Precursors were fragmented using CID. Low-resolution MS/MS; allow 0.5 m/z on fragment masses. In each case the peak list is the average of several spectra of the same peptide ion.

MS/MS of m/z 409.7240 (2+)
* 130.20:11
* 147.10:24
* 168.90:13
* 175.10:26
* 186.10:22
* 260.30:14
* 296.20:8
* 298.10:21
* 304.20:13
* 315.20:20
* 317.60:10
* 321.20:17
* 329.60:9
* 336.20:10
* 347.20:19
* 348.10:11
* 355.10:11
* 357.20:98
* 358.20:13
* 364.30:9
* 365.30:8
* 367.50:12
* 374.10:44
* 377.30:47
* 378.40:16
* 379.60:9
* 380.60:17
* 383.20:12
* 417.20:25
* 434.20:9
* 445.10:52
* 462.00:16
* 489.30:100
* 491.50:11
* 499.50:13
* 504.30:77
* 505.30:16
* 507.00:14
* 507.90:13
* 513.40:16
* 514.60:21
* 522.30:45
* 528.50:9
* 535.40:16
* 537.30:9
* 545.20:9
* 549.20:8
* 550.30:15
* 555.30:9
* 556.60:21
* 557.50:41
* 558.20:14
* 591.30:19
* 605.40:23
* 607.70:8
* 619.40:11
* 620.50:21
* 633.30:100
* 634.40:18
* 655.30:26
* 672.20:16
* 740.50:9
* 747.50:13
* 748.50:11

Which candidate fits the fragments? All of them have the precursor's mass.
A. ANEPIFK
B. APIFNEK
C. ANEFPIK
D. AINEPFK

The peptide is ANEFPIK (C). Matched fragment ions of the b and y series: 9 for A, 6 for B, 12 for C and 7 for D.

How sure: very high
Peaks accounted for:
m/z 633.30: y5
m/z 357.20: y3
m/z 504.30: y4
m/z 374.10: y6++
m/z 655.30: b6-NH3
m/z 147.10: y1
m/z 186.10: b2
m/z 298.10: b3-NH3
m/z 315.20: b3
m/z 634.40: y5 isotope
m/z 505.30: y4 isotope
m/z 260.30: y2
m/z 747.50: y6
m/z 358.20: y3 isotope